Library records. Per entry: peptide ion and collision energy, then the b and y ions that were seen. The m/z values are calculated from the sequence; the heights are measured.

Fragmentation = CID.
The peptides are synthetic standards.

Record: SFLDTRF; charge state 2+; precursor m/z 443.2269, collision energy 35
166.09 7.00 y1+
235.11 47.00 b2+
322.19 2.00 y2+
326.18 5.00 y5++
348.19 15.00 b3+
360.69 6.00 b6++
399.71 3.00 y6++
423.24 11.00 y3+
463.22 5.00 b4+
538.26 37.01 y4+
651.35 100.00 y5+
720.37 12.00 b6+

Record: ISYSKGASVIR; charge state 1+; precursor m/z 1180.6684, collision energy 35
387.27 4.00 y3+
451.22 14.00 b4+
474.30 9.00 y4+
545.34 15.00 y5+
579.31 12.00 b5+
602.36 37.01 y6+
636.34 22.00 b6+
707.37 45.00 b7+
730.46 58.98 y7+
794.40 24.00 b8+
817.49 39.99 y8+
893.47 74.02 b9+
980.55 37.01 y9+
1006.56 100.00 b10+
1067.58 22.00 y10+

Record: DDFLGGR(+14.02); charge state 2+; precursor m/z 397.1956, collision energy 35
189.13 2.00 y1+
231.06 23.00 b2+
246.16 5.00 y2+
282.17 10.00 y5++
303.18 100.00 y3+
339.68 2.00 y6++
378.13 42.99 b3+
416.26 50.00 y4+
491.21 50.98 b4+
548.24 4.00 b5+
563.33 43.99 y5+

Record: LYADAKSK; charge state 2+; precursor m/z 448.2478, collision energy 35
147.11 4.00 y1+
234.14 7.00 y2+
274.66 1.00 y5++
277.15 25.00 b2+
310.17 1.00 y6++
331.68 2.00 b6++
348.19 5.00 b3+
362.24 4.00 y3+
375.20 2.00 b7++
391.71 9.00 y7++
433.28 13.00 y4+
463.22 4.00 b4+
534.26 3.00 b5+
548.30 16.00 y5+
619.34 100.00 y6+
662.35 2.00 b6+
749.38 6.00 b7+
782.40 10.00 y7+

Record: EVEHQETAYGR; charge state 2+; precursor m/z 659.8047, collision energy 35
232.14 8.33 y2+
395.20 25.00 y3+
466.24 16.66 y4+
481.23 100.00 y8++
495.22 16.66 b4+
545.75 41.67 y9++
567.29 41.67 y5+
595.28 25.00 y10++
623.28 16.66 b5+
696.33 58.35 y6+
752.32 16.66 b6+
824.39 83.35 y7+
924.41 8.33 b8+
961.45 25.00 y8+
1090.49 16.66 y9+

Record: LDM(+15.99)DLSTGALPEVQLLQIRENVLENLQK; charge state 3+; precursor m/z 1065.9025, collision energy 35
376.15 2.00 b3+
491.18 6.00 b4+
502.30 2.00 y4+
604.26 9.00 b5+
621.84 2.00 y10++
631.34 2.00 y5+
678.39 2.00 y11++
691.30 3.00 b6+
742.41 3.00 y12++
744.43 2.00 y6+
792.34 3.00 b7+
798.96 3.00 y13++
843.49 2.00 y7+
849.37 2.00 b8+
855.50 4.00 y14++
919.53 6.00 y15++
920.40 8.00 b9+
957.54 3.00 y8+
969.06 10.00 y16++
1033.49 16.00 b10+
1055.56 1.00 b19++
1082.11 100.00 y18++
1086.58 1.00 y9+
1120.09 2.00 b20++
1130.54 2.00 b11+
1138.65 60.01 y19++
1174.17 31.01 y20++
1202.68 75.00 y21++
1226.64 2.00 b22++
1242.68 2.00 y10+
1253.21 64.01 y22++
1283.18 1.00 b23++
1296.72 89.01 y23++
1347.70 3.00 b24++
1353.26 12.00 y24++
1355.76 2.00 y11+
1358.65 2.00 b13+
1410.78 11.00 y25++
1461.27 1.00 b26++
1483.82 2.00 y12+
1484.29 2.00 y26++
1525.30 1.00 b27++
1709.99 1.00 y14+

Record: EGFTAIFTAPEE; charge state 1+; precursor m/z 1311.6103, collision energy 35
445.19 4.00 y4+
506.22 4.00 b5+
619.31 8.00 b6+
693.31 16.00 y6+
766.38 12.00 b7+
806.39 6.00 y7+
867.42 10.00 b8+
938.46 100.00 b9+
1164.56 6.00 b11+

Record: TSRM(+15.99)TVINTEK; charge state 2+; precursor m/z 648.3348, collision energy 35
377.20 16.66 y3+
491.25 50.00 y4+
492.22 16.66 b4+
575.28 33.33 b10++
593.27 16.66 b5+
597.81 16.66 y10++
604.33 83.35 y5+
692.34 33.33 b6+
805.42 100.00 b7+
919.47 50.00 b8+
1020.51 33.33 b9+
1149.56 83.35 b10+

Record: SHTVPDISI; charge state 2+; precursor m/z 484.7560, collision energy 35
219.13 56.01 y2+
225.10 2.00 b2+
326.15 2.00 b3+
332.22 4.00 y3+
375.69 11.00 b7++
419.21 66.02 b8++
425.21 28.00 b4+
447.24 4.00 y4+
544.30 34.01 y5+
637.29 7.00 b6+
750.38 100.00 b7+
837.41 52.98 b8+